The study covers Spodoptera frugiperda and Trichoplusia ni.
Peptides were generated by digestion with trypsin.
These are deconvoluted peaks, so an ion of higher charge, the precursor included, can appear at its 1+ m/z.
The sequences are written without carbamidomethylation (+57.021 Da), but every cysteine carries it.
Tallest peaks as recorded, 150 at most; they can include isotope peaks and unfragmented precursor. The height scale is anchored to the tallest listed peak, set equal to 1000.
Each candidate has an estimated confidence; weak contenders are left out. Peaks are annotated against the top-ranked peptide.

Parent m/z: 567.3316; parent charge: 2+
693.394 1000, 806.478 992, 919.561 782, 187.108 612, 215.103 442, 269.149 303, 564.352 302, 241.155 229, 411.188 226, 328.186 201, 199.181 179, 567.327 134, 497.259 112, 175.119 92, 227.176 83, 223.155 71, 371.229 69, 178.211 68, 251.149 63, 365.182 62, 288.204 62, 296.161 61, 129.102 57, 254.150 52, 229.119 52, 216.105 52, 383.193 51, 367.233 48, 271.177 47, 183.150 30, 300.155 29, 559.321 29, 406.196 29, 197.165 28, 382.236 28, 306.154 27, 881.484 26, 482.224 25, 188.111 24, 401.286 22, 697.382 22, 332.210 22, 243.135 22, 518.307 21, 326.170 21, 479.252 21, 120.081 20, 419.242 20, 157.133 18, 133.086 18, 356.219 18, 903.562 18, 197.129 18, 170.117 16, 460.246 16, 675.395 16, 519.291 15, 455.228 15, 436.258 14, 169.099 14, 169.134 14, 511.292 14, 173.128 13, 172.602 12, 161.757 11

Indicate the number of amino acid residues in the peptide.
It has 9 residues.

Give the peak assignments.
y1 +R 175.119
y2 +I 288.204
y3 +L 401.286
y4 +Y 564.352
y5 +E 693.394
y6 +I 806.478
y7 +L 919.561
b2 +DV 215.103
b3 +L 328.186
y2-17 271.177
a2 187.108
internal LI-28 199.181
internal LI 227.176
internal IE 243.135
internal LIE 356.219
internal IEY 406.196
a2+i 188.111
b2+i 216.105

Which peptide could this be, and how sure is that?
{"DVLIEYLIR": "firm, 99%"}